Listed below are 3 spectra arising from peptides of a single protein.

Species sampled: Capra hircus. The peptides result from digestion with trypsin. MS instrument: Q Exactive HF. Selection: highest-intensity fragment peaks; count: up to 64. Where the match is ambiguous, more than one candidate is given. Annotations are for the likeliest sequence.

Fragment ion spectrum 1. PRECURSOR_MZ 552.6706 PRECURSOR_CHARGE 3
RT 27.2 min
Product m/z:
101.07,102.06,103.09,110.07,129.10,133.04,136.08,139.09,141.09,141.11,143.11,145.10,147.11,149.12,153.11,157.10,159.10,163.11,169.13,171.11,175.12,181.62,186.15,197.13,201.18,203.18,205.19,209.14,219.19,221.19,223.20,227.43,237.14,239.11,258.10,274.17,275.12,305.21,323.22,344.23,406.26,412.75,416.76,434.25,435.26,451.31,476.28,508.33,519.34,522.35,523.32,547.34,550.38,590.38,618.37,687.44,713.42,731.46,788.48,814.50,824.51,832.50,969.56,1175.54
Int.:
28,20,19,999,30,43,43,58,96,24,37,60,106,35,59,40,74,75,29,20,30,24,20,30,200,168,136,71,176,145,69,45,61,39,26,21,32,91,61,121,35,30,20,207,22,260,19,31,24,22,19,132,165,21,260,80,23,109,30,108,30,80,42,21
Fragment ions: 102.06: imm E; 110.07: imm H; 239.11: internal TH; 275.12: internal HH; 305.21: tag ion; 344.23: y3++; 406.26: a1; 412.75: y4++; 434.25: b1; 451.31: y1; 476.28: b6-H2O++; 519.34: a2; 547.34: b2; 550.38: y2; 590.38: a3; 618.37: b3; 687.44: y3; 731.46: b4; 814.50: b5-H2O; 832.50: b5; 969.56: b6
Leading candidate: [+304.2054]-EIAITHHVK[+304.2054] (confidence 0.99)

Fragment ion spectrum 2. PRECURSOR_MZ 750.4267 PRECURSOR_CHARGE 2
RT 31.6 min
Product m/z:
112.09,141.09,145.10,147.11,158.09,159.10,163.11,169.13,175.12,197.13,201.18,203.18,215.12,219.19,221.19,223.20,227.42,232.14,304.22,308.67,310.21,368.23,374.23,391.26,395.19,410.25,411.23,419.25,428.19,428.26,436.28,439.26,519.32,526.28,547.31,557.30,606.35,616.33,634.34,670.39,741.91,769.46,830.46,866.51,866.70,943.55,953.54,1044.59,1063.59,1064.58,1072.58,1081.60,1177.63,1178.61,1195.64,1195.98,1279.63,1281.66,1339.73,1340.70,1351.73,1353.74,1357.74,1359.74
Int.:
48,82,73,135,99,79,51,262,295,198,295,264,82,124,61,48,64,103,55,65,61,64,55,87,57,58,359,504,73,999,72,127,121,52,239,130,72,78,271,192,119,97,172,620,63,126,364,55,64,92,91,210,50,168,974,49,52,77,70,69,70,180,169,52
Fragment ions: 112.09: imm R-NH3; 158.09: y1-NH3; 169.13: internal PV-CO; 175.12: y1; 197.13: internal PV; 215.12: y2-NH3; 232.14: y2; 310.21: internal PVL; 391.26: a1; 410.25: y4-H2O; 411.23: y4-NH3; 419.25: b1; 428.26: y4; 439.26: internal PVLE; 519.32: a2; 547.31: b2; 557.30: y5; 606.35: a3; 616.33: b3-H2O; 634.34: b3; 670.39: y6; 741.91: parent-NH3++; 769.46: y7; 830.46: b5; 866.51: y8; 943.55: b6; 953.54: y9; 1044.59: a7; 1063.59: y10-H2O; 1064.58: y10-NH3; 1072.58: b7; 1081.60: y10
Leading candidate: [+304.2054]-NQSPVLEPVGR (confidence 0.99)

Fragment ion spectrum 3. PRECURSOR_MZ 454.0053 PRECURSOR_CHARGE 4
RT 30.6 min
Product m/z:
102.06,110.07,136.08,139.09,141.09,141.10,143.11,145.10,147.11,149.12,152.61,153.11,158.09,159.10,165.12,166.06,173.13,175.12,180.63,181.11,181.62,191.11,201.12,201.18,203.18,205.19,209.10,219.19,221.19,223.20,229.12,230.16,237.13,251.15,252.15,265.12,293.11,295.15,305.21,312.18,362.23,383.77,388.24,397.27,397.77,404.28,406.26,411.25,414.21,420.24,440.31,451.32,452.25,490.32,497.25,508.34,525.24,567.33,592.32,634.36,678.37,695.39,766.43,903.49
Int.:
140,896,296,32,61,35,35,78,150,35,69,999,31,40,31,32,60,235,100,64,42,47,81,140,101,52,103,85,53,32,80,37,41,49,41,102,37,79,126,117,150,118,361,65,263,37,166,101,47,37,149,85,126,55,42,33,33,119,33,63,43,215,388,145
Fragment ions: 102.06: imm E; 110.07: imm H; 136.08: imm Y; 158.09: y1-NH3; 175.12: y1; 295.15: y2-NH3; 312.18: y2; 406.26: b1; 411.25: y3; 414.21: internal YLH; 452.25: y8++; 567.33: y5; 634.36: b3; 678.37: y6-NH3; 695.39: y6; 766.43: y7; 903.49: y8
Leading candidate: [+304.2054]-TVEYLHAQGVVHR (confidence 0.99)

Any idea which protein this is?
Ribosomal protein S6 kinase (RPS6KA3, A0A452FNF2).

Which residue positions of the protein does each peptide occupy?
EIAITHHVK (49-57), TVEYLHAQGVVHR (526-538), NQSPVLEPVGR (713-723).

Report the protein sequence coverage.
The covered part amounts to 33 of 740 residues (4%).